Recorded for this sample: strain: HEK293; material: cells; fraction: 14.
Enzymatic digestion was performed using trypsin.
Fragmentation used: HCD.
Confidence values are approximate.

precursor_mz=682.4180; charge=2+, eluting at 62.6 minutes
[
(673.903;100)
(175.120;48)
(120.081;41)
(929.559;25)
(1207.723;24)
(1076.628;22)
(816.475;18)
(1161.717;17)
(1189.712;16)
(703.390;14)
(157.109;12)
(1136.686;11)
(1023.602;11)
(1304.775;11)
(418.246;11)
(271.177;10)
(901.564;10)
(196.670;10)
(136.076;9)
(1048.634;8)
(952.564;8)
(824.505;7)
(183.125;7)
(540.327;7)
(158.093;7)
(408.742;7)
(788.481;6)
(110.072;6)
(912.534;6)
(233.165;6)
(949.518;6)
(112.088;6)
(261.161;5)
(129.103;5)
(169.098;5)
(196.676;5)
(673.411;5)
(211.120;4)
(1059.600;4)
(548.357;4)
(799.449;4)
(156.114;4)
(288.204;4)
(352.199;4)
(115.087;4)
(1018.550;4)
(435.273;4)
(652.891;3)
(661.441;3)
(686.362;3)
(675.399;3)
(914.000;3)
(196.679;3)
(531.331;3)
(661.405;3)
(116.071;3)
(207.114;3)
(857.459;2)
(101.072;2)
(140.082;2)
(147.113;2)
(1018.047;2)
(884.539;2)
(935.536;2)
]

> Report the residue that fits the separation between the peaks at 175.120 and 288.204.
Gap 113.084: leucine or isoleucine (L/I), residue mass 113.084.

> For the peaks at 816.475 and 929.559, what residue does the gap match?
The gap comes to 113.084. The residue that fits is leucine or isoleucine (L/I), residue mass 113.084.

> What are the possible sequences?
  RALAQYLLFLR (confidence 0.99)

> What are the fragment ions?
673.903 precursor-NH3++; 175.120 y1; 120.081 imm. F; 929.559 b8; 1207.723 y10; 1076.628 b9; 816.475 b7; 1161.717 a10; 1189.712 b10; 703.390 b6; 157.109 y1-H2O; 1136.686 y9; 1023.602 y8; 418.246 y3-NH3; 271.177 y2-NH3; 901.564 a8; 136.076 imm. Y; 1048.634 a9; 952.564 y7; 824.505 y6; 540.327 b5; 158.093 y1-NH3; 408.742 b7++; 788.481 a7; 912.534 b8-NH3; 233.165 internal LF-CO; 112.088 imm. R-NH3; 261.161 internal LF; 673.411 precursor-H2O++; 211.120 b2-NH3; 1059.600 b9-NH3; 548.357 y4; 799.449 b7-NH3; 288.204 y2; 352.199 b6++; 435.273 y3; 661.441 y5; 686.362 b6-NH3; 675.399 a6; 531.331 y4-NH3; 101.072 imm. Q; 935.536 y7-NH3

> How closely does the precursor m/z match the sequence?
Taking 682.4141 as the calculated m/z, the error equals +5.8 ppm.

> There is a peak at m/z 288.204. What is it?
For m/z 288.204, the assignment is y2: the last 2 residues (LR), charge 1+.